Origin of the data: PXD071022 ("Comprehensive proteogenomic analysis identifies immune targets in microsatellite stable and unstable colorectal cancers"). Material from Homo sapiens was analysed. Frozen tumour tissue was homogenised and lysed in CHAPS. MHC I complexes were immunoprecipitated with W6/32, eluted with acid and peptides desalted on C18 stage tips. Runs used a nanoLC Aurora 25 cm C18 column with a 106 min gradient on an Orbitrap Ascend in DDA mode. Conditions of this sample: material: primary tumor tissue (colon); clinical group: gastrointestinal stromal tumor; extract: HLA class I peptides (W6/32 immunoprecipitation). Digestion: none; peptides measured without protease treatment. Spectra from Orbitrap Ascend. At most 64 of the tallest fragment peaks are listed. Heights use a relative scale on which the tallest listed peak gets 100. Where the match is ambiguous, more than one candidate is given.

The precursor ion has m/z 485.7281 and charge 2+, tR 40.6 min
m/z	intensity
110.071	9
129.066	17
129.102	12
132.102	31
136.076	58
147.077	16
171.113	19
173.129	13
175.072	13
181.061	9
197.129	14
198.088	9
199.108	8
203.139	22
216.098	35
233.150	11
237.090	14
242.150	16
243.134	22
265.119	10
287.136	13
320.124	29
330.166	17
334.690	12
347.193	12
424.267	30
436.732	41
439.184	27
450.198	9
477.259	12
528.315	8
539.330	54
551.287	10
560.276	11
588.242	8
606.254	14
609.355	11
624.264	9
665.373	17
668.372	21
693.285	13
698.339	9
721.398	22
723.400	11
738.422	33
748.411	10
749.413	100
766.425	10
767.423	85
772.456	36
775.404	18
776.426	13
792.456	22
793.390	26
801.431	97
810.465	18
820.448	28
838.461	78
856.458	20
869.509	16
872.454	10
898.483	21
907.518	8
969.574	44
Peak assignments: 132.102 y1, 347.193 y3, 175.072 b2, 439.184 b4, 624.264 b6, 242.150 y2-H2O, 243.134 y2-NH3, 330.166 y3-NH3, 320.124 b3-H2O, 606.254 b6-H2O, 693.285 b7-H2O, 147.077 a2, 136.076 imm. Y
Ranked matches:
1. SSYTGQSQL	0.98
Mods: none | Precursor mass error: +1.3 ppm | Intensity explained: 19% | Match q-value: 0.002 | Source protein: Protein transport protein Sec31A (SEC31A, O94979) | Species: Homo sapiens | Order not fixed by the main ion series: Y3-T4, G5-Q6, S7-Q8